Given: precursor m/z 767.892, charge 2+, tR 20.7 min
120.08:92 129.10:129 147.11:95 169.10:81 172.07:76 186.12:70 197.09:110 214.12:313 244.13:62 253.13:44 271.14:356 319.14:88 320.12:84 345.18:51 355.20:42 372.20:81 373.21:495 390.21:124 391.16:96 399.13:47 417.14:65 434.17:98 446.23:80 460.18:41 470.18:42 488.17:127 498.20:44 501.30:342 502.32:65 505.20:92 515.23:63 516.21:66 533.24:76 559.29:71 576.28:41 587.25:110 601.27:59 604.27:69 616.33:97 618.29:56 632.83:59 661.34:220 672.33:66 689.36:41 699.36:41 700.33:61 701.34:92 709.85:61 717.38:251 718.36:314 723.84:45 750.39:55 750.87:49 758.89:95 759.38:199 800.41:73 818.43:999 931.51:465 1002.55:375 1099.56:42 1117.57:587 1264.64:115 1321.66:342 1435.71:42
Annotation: 147.11 = y1+ +K, 373.21 = y3+ +PE, 501.30 = y4+ +K, 616.33 = y5+ +D, 717.38 = y6+ +T, 818.43 = y7+ +T, 931.51 = y8+ +I, 1002.55 = y9+ +A, 1117.57 = y10+ +D, 559.29 = y10++, 1264.64 = y11+ +F, 632.83 = y11++, 1321.66 = y12+ +G, 661.34 = y12++, 1435.71 = y13+ +N, 718.36 = y13++, 214.12 = b2+ +VN, 271.14 = b3+ +G, 533.24 = b5+ +FD, 604.27 = b6+ +A, 129.10 = y1-H2O+, 355.20 = y3-H2O+, 800.41 = y7-H2O+, 1099.56 = y10-H2O+, 709.85 = y13-NH3++, 197.09 = b2-NH3+, 253.13 = b3-H2O+, 515.23 = b5-H2O+, 516.21 = b5-NH3+, 587.25 = b6-NH3+, 700.33 = b7-NH3+, 186.12 = a2+, 576.28 = a6+, 758.89 = precursor-H2O++, 759.38 = precursor-NH3++, 172.07 = internal NG, 244.13 = internal DK, 319.14 = internal NGF, 320.12 = internal GFD, 345.18 = internal TDK, 391.16 = internal GFDA, 434.17 = internal NGFD, 446.23 = internal TTDK, 120.08 = immonium F
Top candidate: VNGFDAITTDKPEK
Reliability: high
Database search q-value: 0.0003
Source protein: Large ribosomal subunit protein uL2 (rplB, F0REZ5)
Observed mass: 1533.769 Da
Termini: one end was not made by the enzyme

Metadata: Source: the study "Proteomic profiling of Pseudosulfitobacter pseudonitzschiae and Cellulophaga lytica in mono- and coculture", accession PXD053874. The study's record names Cellulophaga lytica and Pseudosulfitobacter pseudonitzschiae. Sample details: material: cells from agar colonies; medium: RMAR agar (1.2% agar). Peptides were produced with trypsin as the protease. Spectra were recorded on Orbitrap Exploris 480 using HCD fragmentation.